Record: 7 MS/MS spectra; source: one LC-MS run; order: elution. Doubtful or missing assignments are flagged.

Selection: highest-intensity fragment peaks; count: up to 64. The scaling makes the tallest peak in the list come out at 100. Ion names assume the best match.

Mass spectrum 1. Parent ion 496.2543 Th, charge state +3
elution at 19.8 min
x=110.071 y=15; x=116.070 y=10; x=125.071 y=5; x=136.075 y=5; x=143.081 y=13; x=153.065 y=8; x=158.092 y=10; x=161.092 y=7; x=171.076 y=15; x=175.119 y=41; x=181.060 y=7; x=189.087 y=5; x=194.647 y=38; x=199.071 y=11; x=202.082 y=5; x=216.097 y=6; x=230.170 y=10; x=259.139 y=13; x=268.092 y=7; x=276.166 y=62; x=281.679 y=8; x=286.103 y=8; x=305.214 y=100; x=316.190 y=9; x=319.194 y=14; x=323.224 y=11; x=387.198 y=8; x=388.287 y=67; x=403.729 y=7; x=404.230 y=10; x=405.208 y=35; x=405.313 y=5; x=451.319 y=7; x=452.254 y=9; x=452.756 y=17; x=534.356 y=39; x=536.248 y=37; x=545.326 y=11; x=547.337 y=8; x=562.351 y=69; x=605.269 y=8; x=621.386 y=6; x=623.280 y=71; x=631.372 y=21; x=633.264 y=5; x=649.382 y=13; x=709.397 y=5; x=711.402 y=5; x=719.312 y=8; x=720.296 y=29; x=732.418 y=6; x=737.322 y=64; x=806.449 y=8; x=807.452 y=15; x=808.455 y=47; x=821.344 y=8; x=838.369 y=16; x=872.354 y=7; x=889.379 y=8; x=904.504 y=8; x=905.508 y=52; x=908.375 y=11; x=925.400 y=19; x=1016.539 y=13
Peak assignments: 158.092 -> y1-NH3; 161.092 -> internal ST-CO; 171.076 -> internal ST-H2O; 175.119 -> y1; 189.087 -> internal ST; 202.082 -> internal NS; 216.097 -> internal TN; 259.139 -> y2-NH3; 276.166 -> y2; 281.679 -> b2^2+; 305.214 -> whole tag; 316.190 -> b3-H2O^2+; 387.198 -> y3-H2O; 405.208 -> y3; 405.313 -> a1; 534.356 -> a2; 536.248 -> y4; 545.326 -> b2-NH3; 562.351 -> b2; 605.269 -> y5-H2O; 621.386 -> a3; 623.280 -> y5; 631.372 -> b3-H2O; 649.382 -> b3; 719.312 -> y6-H2O; 720.296 -> y6-NH3; 732.418 -> b4-H2O; 737.322 -> y6; 821.344 -> y7-NH3; 838.369 -> y7; 908.375 -> y8-NH3; 925.400 -> y8
Peptide: (+304.21)-KESTNSMETR
Certainty: 0.55
Other contenders: K(+304.21)ESTNSMETR, probability 0.40

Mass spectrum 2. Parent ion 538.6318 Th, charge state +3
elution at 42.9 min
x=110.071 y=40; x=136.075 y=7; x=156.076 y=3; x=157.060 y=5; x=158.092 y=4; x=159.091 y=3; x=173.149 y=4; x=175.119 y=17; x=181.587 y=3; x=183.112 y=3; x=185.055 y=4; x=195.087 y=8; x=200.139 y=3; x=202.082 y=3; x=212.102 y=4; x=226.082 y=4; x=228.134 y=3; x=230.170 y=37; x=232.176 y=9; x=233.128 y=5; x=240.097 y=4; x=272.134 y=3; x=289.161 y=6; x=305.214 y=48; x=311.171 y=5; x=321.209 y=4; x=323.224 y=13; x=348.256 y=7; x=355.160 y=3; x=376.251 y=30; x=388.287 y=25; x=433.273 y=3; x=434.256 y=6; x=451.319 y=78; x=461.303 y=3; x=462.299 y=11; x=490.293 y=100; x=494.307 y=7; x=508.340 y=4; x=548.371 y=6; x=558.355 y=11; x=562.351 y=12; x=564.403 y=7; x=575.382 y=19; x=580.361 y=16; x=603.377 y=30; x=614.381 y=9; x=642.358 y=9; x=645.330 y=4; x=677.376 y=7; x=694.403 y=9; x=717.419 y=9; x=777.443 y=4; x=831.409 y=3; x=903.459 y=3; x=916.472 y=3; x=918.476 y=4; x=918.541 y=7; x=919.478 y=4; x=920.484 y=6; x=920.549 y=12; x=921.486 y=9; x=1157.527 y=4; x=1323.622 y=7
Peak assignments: 200.139 -> internal NI-CO; 202.082 -> internal NS; 228.134 -> internal NI; 305.214 -> whole tag; 348.256 -> a1; 376.251 -> b1; 451.319 -> y1; 462.299 -> a2; 490.293 -> b2; 562.351 -> y2-H2O; 575.382 -> a3; 580.361 -> y2; 603.377 -> b3; 677.376 -> y3-NH3; 694.403 -> y3; 717.419 -> b4; 919.478 -> b6; 920.484 -> b6 isotope
Peptide: (+304.21)-ANINSDNEK(+304.21) picked at isotope +1
Certainty: 0.99
Chemical formula: C55[13C]14H115N15[15N]4O24
Backbone bonds with an ion: 7 of 8

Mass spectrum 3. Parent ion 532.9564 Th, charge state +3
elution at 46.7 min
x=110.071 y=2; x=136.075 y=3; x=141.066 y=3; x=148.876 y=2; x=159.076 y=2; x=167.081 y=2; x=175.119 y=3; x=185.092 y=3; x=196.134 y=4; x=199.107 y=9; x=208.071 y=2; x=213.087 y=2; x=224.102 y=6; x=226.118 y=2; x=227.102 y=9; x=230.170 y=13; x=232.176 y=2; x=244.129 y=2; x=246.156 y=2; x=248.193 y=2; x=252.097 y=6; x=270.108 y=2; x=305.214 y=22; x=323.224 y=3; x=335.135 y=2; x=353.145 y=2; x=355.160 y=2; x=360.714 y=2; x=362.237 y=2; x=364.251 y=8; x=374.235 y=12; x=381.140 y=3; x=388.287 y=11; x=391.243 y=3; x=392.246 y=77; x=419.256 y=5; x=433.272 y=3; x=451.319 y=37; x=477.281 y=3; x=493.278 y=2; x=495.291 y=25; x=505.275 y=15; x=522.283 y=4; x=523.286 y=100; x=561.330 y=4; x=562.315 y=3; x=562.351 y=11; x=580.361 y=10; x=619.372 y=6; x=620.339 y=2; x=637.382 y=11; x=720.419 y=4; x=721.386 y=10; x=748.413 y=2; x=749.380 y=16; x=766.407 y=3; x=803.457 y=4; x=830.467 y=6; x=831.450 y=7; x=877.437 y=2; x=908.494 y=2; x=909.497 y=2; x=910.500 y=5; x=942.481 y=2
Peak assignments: 141.066 -> internal T(-18.01)G; 199.107 -> internal PE-CO; 227.102 -> internal PE; 252.097 -> internal T(-18.01)GE-H2O; 270.108 -> internal T(-18.01)GE; 305.214 -> whole tag; 355.160 -> internal PEQ; 360.714 -> y4^2+; 364.251 -> a1; 392.246 -> b1; 451.319 -> y1; 495.291 -> a2; 505.275 -> b2-H2O; 523.286 -> b2; 562.351 -> y2-H2O; 580.361 -> y2; 619.372 -> y3-H2O; 620.339 -> b3; 637.382 -> y3; 720.419 -> y4; 721.386 -> a4; 749.380 -> b4; 830.467 -> y5-H2O; 831.450 -> y5-NH3; 877.437 -> b5
Peptide: (+304.21)-SMPEQT(-18.01)GEK(+304.21)
Certainty: 0.90
Chemical formula: C56[13C]14H115N13[15N]4O22S
Backbone bonds with an ion: 8 of 8

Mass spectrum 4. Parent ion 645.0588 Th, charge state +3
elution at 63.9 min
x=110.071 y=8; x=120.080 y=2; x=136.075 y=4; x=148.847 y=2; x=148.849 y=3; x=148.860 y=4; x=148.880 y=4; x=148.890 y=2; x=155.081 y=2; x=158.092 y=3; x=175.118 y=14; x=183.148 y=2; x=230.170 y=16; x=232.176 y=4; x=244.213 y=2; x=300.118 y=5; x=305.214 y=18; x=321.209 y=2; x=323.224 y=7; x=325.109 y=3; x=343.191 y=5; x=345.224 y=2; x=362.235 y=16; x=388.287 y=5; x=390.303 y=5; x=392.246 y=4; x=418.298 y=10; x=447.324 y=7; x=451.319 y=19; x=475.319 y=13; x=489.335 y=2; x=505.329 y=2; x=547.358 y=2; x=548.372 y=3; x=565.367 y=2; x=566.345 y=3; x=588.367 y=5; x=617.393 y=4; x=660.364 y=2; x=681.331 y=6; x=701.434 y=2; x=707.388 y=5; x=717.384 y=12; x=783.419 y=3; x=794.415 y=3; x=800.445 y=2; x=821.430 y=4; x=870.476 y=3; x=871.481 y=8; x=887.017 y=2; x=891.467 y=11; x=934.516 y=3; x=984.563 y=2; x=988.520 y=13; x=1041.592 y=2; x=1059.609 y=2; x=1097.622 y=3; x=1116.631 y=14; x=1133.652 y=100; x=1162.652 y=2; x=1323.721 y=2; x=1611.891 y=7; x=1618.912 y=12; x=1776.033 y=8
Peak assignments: 305.214 -> whole tag; 392.246 -> b1; 451.319 -> y1; 505.329 -> b2; 547.358 -> y4-H2O^2+; 566.345 -> y2; 707.388 -> b4; 821.430 -> b5; 934.516 -> b6
Peptide: (+304.21)-SLSDNLK(+304.21)DK(+304.21) picked at isotope +1
Certainty: 0.90
Chemical formula: C66[13C]21H149N15[15N]6O26
Backbone bonds with an ion: 7 of 8

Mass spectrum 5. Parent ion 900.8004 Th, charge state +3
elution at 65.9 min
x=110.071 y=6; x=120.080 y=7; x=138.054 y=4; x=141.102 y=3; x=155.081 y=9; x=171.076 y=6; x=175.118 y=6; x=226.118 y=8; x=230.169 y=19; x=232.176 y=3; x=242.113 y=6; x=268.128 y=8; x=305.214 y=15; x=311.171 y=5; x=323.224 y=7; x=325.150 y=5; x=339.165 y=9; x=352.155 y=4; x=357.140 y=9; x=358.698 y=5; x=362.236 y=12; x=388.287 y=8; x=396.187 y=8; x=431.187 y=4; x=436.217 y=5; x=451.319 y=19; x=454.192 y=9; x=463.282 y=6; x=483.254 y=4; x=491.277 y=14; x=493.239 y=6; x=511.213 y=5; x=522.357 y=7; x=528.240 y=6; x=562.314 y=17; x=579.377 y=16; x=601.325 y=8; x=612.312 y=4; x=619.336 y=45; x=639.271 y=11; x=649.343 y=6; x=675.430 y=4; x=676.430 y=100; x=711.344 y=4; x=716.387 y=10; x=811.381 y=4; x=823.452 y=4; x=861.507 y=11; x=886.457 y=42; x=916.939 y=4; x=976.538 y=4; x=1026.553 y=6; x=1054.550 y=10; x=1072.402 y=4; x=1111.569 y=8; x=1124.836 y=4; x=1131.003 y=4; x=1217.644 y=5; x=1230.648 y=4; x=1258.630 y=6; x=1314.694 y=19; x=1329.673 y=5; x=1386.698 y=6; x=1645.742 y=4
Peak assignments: 120.080 -> imm. F; 155.081 -> internal GP; 171.076 -> internal P(+15.99)G; 226.118 -> internal QP; 242.113 -> internal P(+15.99)GA; 268.128 -> internal GPP(+15.99); 305.214 -> whole tag; 325.150 -> internal GPP(+15.99)G; 339.165 -> internal AGPP(+15.99); 357.140 -> internal P(+15.99)GAD; 362.236 -> b1; 396.187 -> internal P(+15.99)GPAG; 436.217 -> internal PP(+15.99)GPA; 451.319 -> y1; 454.192 -> internal PP(+15.99)GAD; 463.282 -> a2; 491.277 -> b2; 493.239 -> internal PP(+15.99)GPAG; 511.213 -> internal PP(+15.99)GADG; 522.357 -> y2; 562.314 -> b3; 579.377 -> y3; 601.325 -> b4-H2O; 619.336 -> b4; 649.343 -> y11-NH3^2+; 676.430 -> y4; 716.387 -> b5; 861.507 -> y6; 886.457 -> b7; 976.538 -> y7; 1026.553 -> a9; 1054.550 -> b9; 1111.569 -> b10; 1217.644 -> y10; 1230.648 -> a11; 1258.630 -> b11; 1314.694 -> y11; 1329.673 -> b12; 1386.698 -> b13
Peptide: (+304.21)-GEAGPP(+15.99)GPAGFAGPP(+15.99)GADGQPGAK(+304.21)
Certainty: 0.75

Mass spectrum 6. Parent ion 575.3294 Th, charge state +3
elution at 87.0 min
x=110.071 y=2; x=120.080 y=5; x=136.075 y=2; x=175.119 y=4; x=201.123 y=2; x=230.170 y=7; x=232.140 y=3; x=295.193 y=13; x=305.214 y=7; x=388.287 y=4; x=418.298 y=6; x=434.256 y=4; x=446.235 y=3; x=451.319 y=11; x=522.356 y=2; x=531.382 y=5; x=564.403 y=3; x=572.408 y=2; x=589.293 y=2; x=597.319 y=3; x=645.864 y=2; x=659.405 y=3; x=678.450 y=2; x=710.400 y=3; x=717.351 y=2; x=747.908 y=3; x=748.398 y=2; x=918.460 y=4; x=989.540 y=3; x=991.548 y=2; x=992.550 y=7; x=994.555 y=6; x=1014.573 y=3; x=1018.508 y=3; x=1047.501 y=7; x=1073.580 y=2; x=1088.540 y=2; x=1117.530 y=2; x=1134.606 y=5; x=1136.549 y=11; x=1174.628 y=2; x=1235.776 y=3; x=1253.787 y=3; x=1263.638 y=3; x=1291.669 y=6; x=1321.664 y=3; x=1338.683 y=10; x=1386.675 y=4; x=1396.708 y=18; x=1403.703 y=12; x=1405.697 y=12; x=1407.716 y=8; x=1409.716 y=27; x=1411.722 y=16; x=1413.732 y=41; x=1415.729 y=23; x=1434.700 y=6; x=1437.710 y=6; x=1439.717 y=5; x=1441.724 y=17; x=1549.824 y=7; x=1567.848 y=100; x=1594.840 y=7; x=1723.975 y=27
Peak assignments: 136.075 -> imm. Y; 305.214 -> whole tag; 434.256 -> b1; 451.319 -> y1; 522.356 -> y2; 597.319 -> b2; 645.864 -> y8^2+; 710.400 -> b3; 1014.573 -> y6; 1073.580 -> b6; 1723.975 -> prec
Peptide: (+304.21)-EYILVEEAK(+304.21) with a sodium ion in place of a proton (+21.982 Da) (unlocalised)
Certainty: 0.40

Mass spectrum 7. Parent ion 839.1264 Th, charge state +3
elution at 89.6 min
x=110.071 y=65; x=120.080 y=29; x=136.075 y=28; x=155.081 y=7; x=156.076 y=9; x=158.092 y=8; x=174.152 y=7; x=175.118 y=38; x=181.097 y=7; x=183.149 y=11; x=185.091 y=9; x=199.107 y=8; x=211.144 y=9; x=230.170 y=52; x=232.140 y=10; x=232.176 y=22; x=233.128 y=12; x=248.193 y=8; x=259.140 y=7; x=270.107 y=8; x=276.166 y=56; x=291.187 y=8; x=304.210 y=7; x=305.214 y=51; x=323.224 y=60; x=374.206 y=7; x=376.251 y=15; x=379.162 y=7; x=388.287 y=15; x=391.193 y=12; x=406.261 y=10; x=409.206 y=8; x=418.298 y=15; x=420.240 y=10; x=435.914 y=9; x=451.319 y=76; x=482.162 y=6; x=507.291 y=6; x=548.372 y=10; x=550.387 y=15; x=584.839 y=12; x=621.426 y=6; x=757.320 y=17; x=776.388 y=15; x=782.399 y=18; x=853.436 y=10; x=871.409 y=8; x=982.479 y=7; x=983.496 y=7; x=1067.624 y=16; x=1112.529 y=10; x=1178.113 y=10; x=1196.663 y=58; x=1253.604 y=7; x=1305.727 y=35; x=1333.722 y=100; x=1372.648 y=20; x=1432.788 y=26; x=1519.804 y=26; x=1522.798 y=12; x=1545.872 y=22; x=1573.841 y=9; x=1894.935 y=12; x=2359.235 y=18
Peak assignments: 120.080 -> imm. F; 305.214 -> whole tag; 406.261 -> b1; 451.319 -> y1; 550.387 -> y2; 621.426 -> y3; 776.388 -> b11^2+; 782.399 -> b4; 853.436 -> b5; 982.479 -> b6; 983.496 -> b15^2+; 1253.604 -> b8; 1894.935 -> b14
Peptide: (+304.21)-TNFDAERDALNIETAVK(+304.21)
Certainty: 0.99
Chemical formula: C97[13C]14H181N25[15N]4O36
Backbone bonds with an ion: 9 of 16

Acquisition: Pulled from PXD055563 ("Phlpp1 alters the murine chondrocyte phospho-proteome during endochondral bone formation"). Material from Mus musculus was analysed. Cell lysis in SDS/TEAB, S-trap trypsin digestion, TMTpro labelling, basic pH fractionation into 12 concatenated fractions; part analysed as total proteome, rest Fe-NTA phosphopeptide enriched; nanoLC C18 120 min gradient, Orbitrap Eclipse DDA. Conditions of this sample: material: chondrocytes; extract: total protein (unenriched); fraction: 10. The proteins underwent trypsin digestion.